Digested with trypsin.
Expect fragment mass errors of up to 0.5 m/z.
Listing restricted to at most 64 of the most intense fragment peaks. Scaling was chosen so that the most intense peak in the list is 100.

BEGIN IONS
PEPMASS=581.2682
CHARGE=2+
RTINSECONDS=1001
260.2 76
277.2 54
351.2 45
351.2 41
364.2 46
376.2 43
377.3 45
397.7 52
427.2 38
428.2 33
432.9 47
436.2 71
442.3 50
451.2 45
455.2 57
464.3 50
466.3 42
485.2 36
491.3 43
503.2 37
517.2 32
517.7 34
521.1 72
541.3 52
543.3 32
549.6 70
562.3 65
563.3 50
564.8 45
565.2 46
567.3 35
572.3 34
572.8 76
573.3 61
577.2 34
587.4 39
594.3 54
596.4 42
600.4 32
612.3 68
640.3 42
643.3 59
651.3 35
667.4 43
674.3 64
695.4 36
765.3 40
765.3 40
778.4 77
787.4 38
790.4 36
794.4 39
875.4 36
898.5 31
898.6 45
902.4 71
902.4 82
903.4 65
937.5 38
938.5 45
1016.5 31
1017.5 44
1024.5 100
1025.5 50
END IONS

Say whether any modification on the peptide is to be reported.
No modifications to list.

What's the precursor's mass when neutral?
1160.522 Da, calculated as (m/z − 1.00728) × 2.

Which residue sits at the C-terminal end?
The residue is lysine (K).

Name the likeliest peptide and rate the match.
1. HSNDWFDLK (confidence 95%)

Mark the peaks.
260.2 -> y2, 572.3 -> precursor-H2O^2+, 640.3 -> b5, 787.4 -> b6, 902.4 -> b7, 937.5 -> y7, 1024.5 -> y8, 1025.5 -> y8 isotope

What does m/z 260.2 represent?
m/z 260.2: y2, the last 2 residues (LK), charge 1+.

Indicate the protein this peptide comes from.
Iron transport multicopper oxidase FET5 (FET5, P43561), residues 546 to 554.

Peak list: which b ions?
b5, b6 and b7.